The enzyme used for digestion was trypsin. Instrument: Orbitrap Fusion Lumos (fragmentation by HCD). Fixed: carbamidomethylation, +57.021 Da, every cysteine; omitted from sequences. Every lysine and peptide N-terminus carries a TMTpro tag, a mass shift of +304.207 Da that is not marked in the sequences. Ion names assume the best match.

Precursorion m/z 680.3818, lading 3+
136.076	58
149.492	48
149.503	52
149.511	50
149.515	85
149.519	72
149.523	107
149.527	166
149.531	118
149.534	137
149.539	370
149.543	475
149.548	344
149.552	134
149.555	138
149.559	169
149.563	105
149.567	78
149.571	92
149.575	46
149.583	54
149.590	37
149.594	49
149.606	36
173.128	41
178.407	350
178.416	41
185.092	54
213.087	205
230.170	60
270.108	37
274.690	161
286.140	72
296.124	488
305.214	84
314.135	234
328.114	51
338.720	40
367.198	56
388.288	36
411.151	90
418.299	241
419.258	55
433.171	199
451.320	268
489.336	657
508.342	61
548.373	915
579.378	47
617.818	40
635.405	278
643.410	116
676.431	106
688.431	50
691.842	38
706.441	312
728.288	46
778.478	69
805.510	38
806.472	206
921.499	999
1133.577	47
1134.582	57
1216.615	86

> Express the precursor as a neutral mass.
It is 2038.124 Da, since (m/z − 1.00728) × 3 gives that value.

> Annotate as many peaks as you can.
451.320: y1 +K
548.373: y2 +P
274.690: y2^2
635.405: y3 +S
706.441: y4 +A
805.510: y5 +V
418.299: b1 +L
489.336: b2 +A
643.410: b4 +PG
806.472: b5 +Y
921.499: b6 +D
1133.577: b8 +PD
688.431: y4-18
1216.615: b9-18
778.478: a5
185.092: int. SP
213.087: int. DP
296.124: int. PDT-18
314.135: int. PDT
328.114: int. DPD
433.171: int. PGYD
136.076: Y immonium
305.214: tag ion
1134.582: b8+i

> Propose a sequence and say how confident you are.
* LAPGYDPDTVASPK | 0.99

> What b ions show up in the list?
b1, b2, b4, b5, b6 and b8.

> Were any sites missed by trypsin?
No missed sites.